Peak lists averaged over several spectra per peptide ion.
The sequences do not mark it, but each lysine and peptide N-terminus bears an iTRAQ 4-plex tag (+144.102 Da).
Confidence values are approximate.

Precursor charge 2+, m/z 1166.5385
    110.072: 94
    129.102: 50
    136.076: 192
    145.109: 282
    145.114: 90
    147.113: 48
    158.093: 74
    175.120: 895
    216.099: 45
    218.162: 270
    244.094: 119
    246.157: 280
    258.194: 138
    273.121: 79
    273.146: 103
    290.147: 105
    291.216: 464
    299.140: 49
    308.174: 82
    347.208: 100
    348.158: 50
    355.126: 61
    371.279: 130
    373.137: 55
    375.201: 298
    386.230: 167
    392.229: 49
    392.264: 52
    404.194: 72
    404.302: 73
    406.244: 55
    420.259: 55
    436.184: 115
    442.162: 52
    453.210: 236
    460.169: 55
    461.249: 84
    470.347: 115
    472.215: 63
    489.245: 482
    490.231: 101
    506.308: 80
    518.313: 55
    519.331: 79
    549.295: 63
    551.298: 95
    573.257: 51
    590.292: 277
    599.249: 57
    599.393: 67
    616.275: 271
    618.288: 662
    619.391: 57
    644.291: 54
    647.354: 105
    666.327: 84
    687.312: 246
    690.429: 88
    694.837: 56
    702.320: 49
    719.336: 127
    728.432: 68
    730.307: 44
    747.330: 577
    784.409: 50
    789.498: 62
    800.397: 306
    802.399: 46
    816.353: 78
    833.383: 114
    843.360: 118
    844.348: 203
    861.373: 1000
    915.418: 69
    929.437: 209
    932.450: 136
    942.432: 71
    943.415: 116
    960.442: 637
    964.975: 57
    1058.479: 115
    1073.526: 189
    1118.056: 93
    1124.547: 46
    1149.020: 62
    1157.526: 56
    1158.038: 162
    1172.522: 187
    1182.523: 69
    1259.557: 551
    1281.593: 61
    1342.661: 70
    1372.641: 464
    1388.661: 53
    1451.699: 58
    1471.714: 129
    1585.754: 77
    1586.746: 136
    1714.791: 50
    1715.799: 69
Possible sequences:
1. TENEENVLSNEELAYYDR (confidence 0.99)
Modifications: only the fixed ones
Monoisotopic mass: 2331.0624 Da
Bonds covered: 17 of 17
Order not fixed by the main ion series: none
Marked peaks: y1 175.120 | y2 290.147 | y3 453.210 | y4 616.275 | y5 687.312 | y6 800.397 | y7 929.437 | y8 1058.479 | y9 1172.522 | y10 1259.557 | y11 1372.641 | y12 1471.714 | y13 1585.754 | y14 1714.791 | b1 246.157 | b2 375.201 | b3 489.245 | b4 618.288 | b5 747.330 | b6 861.373 | b7 960.442 | b8 1073.526 | y1-NH3 158.093 | y2-NH3 273.121 | y3-NH3 436.184 | y4-NH3 599.249 | b3-NH3 472.215 | b5-NH3 730.307 | b6-H2O 843.360 | b6-NH3 844.348 | b7-H2O 942.432 | b7-NH3 943.415 | a1 218.162 | a2 347.208 | a3 461.249 | a4 590.292 | a5 719.336 | a6 833.383 | a7 932.450 | p-H2O 2+ 1157.526 | p-NH3 2+ 1158.038 | internal EN-CO 216.099 | internal EN 244.094 | internal ENE-H2O 355.126 | internal ENE 373.137 | internal YYD 442.162 | internal SNEE 460.169 | immonium Y 136.076 | cleaved tag 145.109 | y13 iso1 1586.746 | y14 iso1 1715.799

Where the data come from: This sample is of Plasmodium falciparum origin. Fragmentation was done with HCD.